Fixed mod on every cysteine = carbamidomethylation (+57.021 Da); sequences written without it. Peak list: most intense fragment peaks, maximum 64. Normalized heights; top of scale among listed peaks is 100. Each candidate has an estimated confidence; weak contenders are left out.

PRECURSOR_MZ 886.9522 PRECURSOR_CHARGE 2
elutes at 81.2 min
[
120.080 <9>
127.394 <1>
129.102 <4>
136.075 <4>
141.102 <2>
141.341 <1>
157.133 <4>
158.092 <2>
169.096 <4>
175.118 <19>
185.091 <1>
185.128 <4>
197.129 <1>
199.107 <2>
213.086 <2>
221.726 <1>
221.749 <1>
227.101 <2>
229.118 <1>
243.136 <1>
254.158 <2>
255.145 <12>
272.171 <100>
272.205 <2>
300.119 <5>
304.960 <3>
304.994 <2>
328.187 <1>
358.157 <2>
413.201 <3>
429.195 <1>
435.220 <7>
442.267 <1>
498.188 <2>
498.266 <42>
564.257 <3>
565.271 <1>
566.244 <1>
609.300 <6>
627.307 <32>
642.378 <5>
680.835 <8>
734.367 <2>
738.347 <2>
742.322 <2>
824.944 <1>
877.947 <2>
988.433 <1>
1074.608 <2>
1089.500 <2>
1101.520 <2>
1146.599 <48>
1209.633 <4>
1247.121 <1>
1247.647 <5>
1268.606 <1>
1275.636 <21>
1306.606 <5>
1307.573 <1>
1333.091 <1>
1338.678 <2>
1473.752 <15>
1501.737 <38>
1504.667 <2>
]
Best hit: LALDELLQLDEPEPR with a sodium ion in place of a proton (+21.982 Da); the site is not settled
Confidence: 90%
Measured neutral mass: 1771.890 Da
Peak assignments: 157.133 -> a2, 158.092 -> y1-NH3, 175.118 -> y1, 185.128 -> b2, 199.107 -> int(EP-CO), 227.101 -> int(EP), 229.118 -> int(LD), 254.158 -> y2-H2O, 255.145 -> y2-NH3, 272.171 -> y2, 358.157 -> int(LDE), 435.220 -> b4, 498.266 -> y4, 564.257 -> b5, 609.300 -> y5-H2O, 627.307 -> y5, 738.347 -> y12²⁺, 742.322 -> y6, 877.947 -> precursor-H2O²⁺, 1146.599 -> b10, 1209.633 -> y10, 1247.647 -> a11, 1275.636 -> b11, 1338.678 -> y11, 1501.737 -> b13

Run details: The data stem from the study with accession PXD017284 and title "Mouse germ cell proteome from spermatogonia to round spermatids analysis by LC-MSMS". Organism: Mus musculus. The sample: material: male germ cells; time: round spermatids; fraction: fraction 1. Proteolytic enzyme: trypsin. Peptides were fragmented with HCD and the spectra were recorded on Q Exactive HF.